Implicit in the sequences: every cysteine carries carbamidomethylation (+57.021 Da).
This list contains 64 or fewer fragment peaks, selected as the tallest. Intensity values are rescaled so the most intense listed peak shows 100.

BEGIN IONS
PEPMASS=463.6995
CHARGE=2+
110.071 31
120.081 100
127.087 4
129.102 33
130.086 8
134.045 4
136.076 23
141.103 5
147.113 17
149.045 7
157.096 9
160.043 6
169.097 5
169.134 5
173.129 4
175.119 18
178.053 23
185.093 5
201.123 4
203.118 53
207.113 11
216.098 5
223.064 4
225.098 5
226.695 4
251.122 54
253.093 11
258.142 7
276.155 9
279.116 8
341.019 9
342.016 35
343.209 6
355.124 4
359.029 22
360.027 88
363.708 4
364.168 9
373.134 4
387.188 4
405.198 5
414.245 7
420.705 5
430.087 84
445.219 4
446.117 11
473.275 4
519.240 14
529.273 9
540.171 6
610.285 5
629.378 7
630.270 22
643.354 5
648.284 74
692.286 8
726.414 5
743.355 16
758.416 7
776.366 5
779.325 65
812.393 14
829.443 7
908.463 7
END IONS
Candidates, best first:
* FMENEEK (0.99)
Modified residues: none; Elemental formula: C39H59N9O15S; Theoretical neutral mass: 925.3851 Da; Backbone bonds with an ion: 6 of 6; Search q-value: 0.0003; From protein: Pre-mRNA-splicing factor CWC22 homolog (CWC22, Q9HCG8); Location: 391-397; Organism: Homo sapiens; Neutral mass: 925.384 Da; Specificity: one end was not made by the enzyme
Peak annotations: {"imm. F": 120.081, "y1-H2O": 129.102, "y1-NH3": 130.086, "y1": 147.113, "a2": 251.122, "y2-H2O": 258.142, "y2": 276.155, "b2": 279.116, "internal-ENE-H2O": 355.124, "internal-ENE": 373.134, "y3-H2O": 387.188, "y3": 405.198, "y4": 519.240, "y5-H2O": 630.270, "y5": 648.284, "y6": 779.325}

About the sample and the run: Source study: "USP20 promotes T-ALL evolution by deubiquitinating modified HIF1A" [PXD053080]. The sample was taken from Homo sapiens. Conditions of this sample: material: cell lysate immunoprecipitate; genotype: USP20-Flag overexpression; treatment: anti-Flag (USP20-Flag) pull-down. Digest: trypsin. Instrument of acquisition: Orbitrap Exploris 480. Fragment m/z values are singly charged equivalents where a charge could be assigned, and as recorded otherwise.